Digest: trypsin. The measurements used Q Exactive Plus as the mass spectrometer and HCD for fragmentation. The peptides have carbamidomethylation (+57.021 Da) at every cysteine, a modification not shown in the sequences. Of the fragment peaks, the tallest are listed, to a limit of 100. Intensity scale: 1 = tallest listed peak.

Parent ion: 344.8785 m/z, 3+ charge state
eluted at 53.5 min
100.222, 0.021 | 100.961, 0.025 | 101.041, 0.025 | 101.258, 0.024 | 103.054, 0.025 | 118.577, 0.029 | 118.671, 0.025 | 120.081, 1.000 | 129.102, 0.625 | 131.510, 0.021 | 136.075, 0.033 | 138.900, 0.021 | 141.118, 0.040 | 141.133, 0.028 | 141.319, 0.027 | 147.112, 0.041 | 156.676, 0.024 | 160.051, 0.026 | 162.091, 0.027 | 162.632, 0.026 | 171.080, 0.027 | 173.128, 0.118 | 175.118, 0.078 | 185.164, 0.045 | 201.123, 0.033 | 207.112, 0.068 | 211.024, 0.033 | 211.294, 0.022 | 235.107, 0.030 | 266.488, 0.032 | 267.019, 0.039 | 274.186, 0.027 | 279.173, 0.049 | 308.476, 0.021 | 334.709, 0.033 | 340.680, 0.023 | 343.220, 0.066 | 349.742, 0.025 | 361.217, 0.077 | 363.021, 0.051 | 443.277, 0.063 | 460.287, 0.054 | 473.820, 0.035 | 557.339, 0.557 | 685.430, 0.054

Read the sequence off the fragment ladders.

With m/z 344.8785 and charge 3+, the precursor has a neutral mass of 1031.614 Da.

y series, C-terminal end first, starting from the mass of water plus a proton (19.018):
y1 175.118: +156.100 = R
y2 274.186: +99.068 = V
y3 361.217: +87.031 = S
y4 460.287: +99.070 = V
y5 557.339: +97.052 = P
y6 685.430: +128.091 = K
Mass difference, last y ion to MH+: 347.19 = a stretch that the mass alone does not identify

Sequence with mass gaps: {347.19}KPVSVR.

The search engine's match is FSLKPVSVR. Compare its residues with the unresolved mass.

347.19: FSL, 347.185 by calculation
Peptide mass: 1031.613 Da (calculated).

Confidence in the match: 99%
Matched peaks: 120.081: immonium F, 173.128: int(SL-CO), 175.118: y1, 201.123: int(SL), 207.112: a2, 235.107: b2, 274.186: y2, 279.173: y5 2+, 334.709: y6-NH3 2+, 343.220: y6 2+, 361.217: y3, 443.277: y8 2+, 460.287: y4, 557.339: y5, 685.430: y6